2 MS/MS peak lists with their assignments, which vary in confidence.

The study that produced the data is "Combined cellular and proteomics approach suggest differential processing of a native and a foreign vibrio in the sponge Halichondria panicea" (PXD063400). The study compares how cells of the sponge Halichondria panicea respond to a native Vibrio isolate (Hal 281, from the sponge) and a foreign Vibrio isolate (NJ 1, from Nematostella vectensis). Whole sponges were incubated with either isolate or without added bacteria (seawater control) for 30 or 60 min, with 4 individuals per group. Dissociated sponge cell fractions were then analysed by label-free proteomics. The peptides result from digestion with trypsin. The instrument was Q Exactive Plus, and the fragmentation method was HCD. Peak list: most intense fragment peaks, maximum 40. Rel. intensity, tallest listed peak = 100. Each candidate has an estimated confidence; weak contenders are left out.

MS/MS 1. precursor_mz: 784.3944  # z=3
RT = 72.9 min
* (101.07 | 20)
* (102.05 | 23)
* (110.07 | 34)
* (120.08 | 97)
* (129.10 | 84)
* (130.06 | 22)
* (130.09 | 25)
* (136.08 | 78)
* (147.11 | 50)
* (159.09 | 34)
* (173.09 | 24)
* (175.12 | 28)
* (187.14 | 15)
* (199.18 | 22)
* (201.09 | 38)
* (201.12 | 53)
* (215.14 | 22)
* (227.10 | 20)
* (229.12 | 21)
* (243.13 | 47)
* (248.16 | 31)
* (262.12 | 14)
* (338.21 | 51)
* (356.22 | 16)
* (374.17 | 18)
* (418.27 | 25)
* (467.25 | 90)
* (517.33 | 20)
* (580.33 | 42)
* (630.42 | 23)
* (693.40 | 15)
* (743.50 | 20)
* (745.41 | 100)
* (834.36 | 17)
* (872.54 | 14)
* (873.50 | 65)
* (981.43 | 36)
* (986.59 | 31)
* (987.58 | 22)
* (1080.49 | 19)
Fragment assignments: immonium F = 120.08, y1-H2O+ = 129.10, y4-NH3++ = 201.12, EIL-H2O internal = 338.21, y1+ = 147.11, b2+ = 201.09, y1-NH3+ = 130.09, y4+ = 418.27, a2+ = 173.09, y6+ = 630.42, immonium E = 102.05, immonium Q = 101.07, y5+ = 517.33, y7+ = 743.50, PEF internal = 374.17, EIL internal = 356.22, y8+ = 872.54
Top candidate: AEAPEFMEMSVEQEILVTGIK (confidence 90%)

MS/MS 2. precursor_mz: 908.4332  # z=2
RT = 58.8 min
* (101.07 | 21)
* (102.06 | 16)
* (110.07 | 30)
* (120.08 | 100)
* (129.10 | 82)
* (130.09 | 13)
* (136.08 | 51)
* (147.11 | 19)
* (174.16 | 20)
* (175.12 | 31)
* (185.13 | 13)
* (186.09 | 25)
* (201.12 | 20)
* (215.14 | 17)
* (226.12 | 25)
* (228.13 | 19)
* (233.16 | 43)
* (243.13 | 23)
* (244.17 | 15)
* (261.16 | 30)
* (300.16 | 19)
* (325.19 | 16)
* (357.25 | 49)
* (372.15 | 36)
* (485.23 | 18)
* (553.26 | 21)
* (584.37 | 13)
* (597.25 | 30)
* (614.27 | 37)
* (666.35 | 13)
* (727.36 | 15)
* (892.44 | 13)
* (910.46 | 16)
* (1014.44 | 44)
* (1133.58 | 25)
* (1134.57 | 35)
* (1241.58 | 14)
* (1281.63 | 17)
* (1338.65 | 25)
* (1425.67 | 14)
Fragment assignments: immonium F = 120.08, y1-H2O+ = 129.10, y2+ = 261.16, b11+ = 1338.65, immonium Q = 101.07, b9-NH3++ = 553.26, y1+ = 147.11, immonium E = 102.06, b12+ = 1425.67, y1-NH3+ = 130.09
Top candidate: KTFDM[Oxidation]IQEISESENK isolated at M+1 (confidence 60%)